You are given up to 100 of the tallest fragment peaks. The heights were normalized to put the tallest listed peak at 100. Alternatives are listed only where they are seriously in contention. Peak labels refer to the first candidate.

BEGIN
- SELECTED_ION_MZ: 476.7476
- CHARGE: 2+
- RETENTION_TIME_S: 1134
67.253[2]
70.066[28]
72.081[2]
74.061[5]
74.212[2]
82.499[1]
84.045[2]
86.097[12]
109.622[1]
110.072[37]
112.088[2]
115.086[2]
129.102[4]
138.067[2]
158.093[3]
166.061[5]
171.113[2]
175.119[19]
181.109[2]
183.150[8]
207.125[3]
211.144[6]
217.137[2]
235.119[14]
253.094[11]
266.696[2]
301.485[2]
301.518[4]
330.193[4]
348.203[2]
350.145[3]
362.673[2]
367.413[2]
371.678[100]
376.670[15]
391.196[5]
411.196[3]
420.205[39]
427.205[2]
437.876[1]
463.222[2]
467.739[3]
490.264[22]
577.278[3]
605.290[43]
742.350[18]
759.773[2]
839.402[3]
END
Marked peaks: 175.119 y1 +R, 391.196 y3 +SE, 490.264 y4 +V, 605.290 y5 +D, 742.350 y6 +H, 371.678 y6^2, 839.402 y7 +P, 420.205 y7^2, 211.144 b2 +LP, 348.203 b3 +H, 158.093 y1-NH3, 362.673 y6-H2O^2, 411.196 y7-H2O^2, 330.193 b3-H2O, 183.150 a2, 467.739 prec-H2O^2, 207.125 int. PH-CO, 235.119 int. PH, 253.094 int. HD, 350.145 int. PHD, 70.066 imm(P), 72.081 imm(V), 84.045 imm(E-H2O), 86.097 imm(L/I), 110.072 imm(H), 112.088 imm(R-NH3)
Proposed sequence: LPHDVSER
How sure: high
Competing matches: -
Modified residues: none
Calculated monoisotopic mass: 951.4774 Da
Mass error: +3.4 ppm
Share of listed intensity explained: 86%
Cleavages seen: 6 of 7
Neutral mass: 951.481 Da
Order not shown by the fragments: S6-E7

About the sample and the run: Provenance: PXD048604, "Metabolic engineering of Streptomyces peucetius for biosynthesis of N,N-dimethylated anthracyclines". Sample organism: Streptomyces peucetius subsp. caesius. Cleaved with trypsin. Spectra were recorded on Q Exactive HF using HCD fragmentation.